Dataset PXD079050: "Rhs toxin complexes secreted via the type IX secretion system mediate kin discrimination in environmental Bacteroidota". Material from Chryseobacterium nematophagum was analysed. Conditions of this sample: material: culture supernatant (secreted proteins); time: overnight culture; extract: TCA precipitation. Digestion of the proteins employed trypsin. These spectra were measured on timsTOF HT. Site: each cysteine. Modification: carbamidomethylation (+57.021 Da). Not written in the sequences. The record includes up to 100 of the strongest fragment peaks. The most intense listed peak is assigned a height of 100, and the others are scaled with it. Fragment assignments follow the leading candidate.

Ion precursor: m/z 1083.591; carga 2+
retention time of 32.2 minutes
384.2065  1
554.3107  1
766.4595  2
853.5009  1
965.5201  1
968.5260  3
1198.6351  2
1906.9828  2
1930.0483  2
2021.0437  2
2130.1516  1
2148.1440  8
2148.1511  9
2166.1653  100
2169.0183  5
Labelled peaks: 1198.64 is y11, 1930.05 is y18, 965.52 is y18++, 384.21 is b3, 554.31 is b5, 766.46 is b7, 853.50 is b8, 968.53 is b9, 1906.98 is b18, 2166.17 is prec
Proposed peptide: VHFIGLVSN(+0.98)GGVHSHINHLK 90%
Modified residues: deamidation on N9
Elemental formula: C98H152N30O26
From protein: 2,3-bisphosphoglycerate-independent phosphoglycerate mutase (gpmI, A0A3M7TFB7)
Residues: 110-129